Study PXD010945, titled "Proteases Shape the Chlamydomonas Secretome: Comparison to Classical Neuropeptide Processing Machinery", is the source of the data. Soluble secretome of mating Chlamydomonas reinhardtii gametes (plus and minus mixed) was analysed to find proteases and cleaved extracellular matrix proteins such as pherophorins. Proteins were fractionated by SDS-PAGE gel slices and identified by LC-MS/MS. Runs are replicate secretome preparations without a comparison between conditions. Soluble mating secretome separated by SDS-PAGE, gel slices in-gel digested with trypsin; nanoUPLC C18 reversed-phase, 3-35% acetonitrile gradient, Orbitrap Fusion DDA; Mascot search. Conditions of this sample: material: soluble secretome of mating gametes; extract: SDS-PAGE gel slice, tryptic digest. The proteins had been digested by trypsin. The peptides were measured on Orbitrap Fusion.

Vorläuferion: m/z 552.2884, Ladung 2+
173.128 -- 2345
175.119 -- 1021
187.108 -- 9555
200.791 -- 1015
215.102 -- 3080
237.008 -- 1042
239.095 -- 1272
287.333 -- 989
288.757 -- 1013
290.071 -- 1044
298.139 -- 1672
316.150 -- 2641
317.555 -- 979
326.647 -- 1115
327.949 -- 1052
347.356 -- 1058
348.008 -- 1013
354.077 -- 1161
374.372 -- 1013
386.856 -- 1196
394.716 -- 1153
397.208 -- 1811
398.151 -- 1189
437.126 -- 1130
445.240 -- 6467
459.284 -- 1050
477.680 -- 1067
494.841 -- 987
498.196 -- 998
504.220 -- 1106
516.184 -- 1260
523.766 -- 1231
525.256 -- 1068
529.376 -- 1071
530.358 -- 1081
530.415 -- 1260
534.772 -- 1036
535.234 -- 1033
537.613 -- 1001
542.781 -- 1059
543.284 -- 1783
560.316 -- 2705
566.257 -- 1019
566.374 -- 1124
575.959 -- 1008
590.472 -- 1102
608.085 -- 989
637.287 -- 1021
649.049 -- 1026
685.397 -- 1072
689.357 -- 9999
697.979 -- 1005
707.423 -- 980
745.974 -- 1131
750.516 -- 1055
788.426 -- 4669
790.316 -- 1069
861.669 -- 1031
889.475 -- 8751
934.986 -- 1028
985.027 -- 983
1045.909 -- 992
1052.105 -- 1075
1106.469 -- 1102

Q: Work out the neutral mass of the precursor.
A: 1102.562 Da. Working: subtract the proton mass 1.00728 from the m/z, then multiply by 2.

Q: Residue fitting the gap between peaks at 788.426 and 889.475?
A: The residue mass of threonine (T) is 101.048, which matches the gap of 101.049.

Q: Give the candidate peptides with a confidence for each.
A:
1. DVTVEEQKR: 99%

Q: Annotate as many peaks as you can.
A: 689.357 -> y5; 187.108 -> a2; 889.475 -> y7; 445.240 -> y7^2; 788.426 -> y6; 215.102 -> b2; 560.316 -> y4; 316.150 -> b3; 397.208 -> b4-H2O; 543.284 -> prec-H2O^2; 298.139 -> b3-H2O; 394.716 -> y6^2; 175.119 -> y1

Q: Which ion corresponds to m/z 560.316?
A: That peak, m/z 560.316, is y4: the last 4 residues (EQKR), charge 1+.

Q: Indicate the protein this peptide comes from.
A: Chloroplast nucleosome assembly protein-like (cnapl, A2BCY1), residues 245 to 253.

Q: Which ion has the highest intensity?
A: The peak at m/z 689.357 is the ion y5, which here means the last 5 residues (EEQKR), charge 1+.

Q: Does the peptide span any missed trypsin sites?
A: Total missed: 1 (after K8).